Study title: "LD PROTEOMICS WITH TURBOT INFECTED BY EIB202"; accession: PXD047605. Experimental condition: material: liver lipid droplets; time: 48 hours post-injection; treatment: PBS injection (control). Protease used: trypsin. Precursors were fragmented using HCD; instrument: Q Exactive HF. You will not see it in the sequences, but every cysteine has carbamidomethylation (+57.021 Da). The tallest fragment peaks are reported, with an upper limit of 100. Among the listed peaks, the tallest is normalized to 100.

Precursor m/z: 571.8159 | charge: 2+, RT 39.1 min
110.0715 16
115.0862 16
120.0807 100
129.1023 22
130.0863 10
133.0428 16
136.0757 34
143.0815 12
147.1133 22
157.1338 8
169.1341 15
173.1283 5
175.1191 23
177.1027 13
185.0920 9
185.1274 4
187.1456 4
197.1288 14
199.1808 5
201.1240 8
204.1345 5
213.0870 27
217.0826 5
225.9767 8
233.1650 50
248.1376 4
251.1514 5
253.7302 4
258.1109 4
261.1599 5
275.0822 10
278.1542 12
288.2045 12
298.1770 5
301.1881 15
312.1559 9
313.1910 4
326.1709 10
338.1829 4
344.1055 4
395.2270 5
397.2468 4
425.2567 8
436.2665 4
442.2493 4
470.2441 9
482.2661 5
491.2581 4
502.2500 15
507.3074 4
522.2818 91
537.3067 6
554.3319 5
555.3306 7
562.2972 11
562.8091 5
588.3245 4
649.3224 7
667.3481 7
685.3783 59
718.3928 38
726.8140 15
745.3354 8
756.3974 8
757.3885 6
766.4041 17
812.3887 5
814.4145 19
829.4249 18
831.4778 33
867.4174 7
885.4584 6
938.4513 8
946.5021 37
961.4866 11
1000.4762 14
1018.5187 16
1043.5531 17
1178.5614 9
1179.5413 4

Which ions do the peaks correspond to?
{"129.1023": "y1-H2O", "130.0863": "y1-NH3", "147.1133": "y1", "169.1341": "a2", "197.1288": "b2", "278.1542": "y2", "312.1559": "b3", "326.1709": "internal PDL", "482.2661": "b5", "522.2818": "y10(2+)", "562.2972": "y5", "562.8091": "precursor-H2O(2+)", "718.3928": "y7", "766.4041": "b8", "831.4778": "y8", "946.5021": "y9", "1043.5531": "y10"}

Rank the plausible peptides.
VPDLGVNAVMK
Match confidence: 99%
Looks chimeric with: FIGGCCGFEPYHIR (3+, m/z 571.59): y1 175.1191, b2 261.1599, y2 288.2045, y4 588.3245, y5 685.3783, y7 961.4866, y8 1018.5187